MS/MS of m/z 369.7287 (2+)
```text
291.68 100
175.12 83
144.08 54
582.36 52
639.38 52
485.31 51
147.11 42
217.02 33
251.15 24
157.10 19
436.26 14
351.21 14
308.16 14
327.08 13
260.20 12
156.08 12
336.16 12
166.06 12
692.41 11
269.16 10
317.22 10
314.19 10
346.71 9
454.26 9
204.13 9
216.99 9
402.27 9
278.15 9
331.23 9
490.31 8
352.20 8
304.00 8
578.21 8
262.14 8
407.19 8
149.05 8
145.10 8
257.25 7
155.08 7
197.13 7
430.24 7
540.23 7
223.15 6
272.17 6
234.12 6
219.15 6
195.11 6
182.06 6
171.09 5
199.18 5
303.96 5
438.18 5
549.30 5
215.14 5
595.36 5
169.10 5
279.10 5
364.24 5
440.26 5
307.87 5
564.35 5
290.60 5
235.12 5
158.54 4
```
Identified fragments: 147.11 y1 | 204.13 y2 | 317.22 y3 | 485.31 y5 | 582.36 y6 | 291.68 y6++ | 639.38 y7 | 157.10 b2 | 436.26 int. PPALG
Top candidate: VGPPALGK (confidence 98%)
Modified residues: none
Calculated mass: 737.4436 Da
Precursor error: -1.0 ppm
Backbone bonds with an ion: 6 of 7
Source protein: G protein regulated inducer of neurite outgrowth 1 (GPRIN1, F1N748)
Protein positions: 502-509
Species: Bos taurus

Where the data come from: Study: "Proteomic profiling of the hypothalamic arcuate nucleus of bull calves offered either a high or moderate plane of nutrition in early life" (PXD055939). The sample analysed here came from Bos taurus. Sample conditions: material: hypothalamic arcuate nucleus. Digestion protease: trypsin. Spectra from Q Exactive HF, fragmentation method HCD.